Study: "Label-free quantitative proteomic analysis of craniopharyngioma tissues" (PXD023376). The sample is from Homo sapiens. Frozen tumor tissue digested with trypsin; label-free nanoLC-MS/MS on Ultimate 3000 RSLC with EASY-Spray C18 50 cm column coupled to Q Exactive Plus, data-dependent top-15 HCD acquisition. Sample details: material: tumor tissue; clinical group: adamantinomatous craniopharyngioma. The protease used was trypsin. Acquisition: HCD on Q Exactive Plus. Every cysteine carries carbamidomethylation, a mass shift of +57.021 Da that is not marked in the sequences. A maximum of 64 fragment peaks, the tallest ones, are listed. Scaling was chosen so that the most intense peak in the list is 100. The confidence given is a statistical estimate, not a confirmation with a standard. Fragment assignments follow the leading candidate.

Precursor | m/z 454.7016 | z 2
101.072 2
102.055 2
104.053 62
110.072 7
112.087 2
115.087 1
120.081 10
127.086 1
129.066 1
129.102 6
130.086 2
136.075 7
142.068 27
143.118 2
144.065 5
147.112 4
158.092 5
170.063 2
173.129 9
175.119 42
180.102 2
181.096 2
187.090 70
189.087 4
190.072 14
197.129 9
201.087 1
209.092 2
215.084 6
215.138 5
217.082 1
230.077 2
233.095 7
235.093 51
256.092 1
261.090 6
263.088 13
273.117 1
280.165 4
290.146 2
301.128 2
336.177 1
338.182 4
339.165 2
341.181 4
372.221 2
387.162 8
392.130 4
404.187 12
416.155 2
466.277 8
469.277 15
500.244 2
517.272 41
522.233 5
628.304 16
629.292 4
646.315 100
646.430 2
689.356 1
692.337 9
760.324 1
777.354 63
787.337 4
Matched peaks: 175.119 (y1 +R), 290.146 (y2 +D), 404.187 (y3 +N), 517.272 (y4 +L), 646.315 (y5 +E), 777.354 (y6 +M), 263.088 (b2 +MM), 392.130 (b3 +E), 158.092 (y1-NH3), 273.117 (y2-NH3), 387.162 (y3-NH3), 500.244 (y4-NH3), 628.304 (y5-H2O), 629.292 (y5-NH3), 760.324 (y6-NH3), 235.093 (a2), 230.077 (int ND), 233.095 (int ME-CO), 261.090 (int ME), 102.055 (imm(E)), 104.053 (imm(M)), 112.087 (imm(R-NH3))
Match: MMELNDR
Assignment confidence: secure
Next best: nothing close
PTMs: none
Calculated mass: 907.3892 Da
Share of listed intensity explained: 62%
Cleavages seen: 6 of 6
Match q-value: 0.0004
Observed mass: 907.389 Da
Order not shown by the fragments: none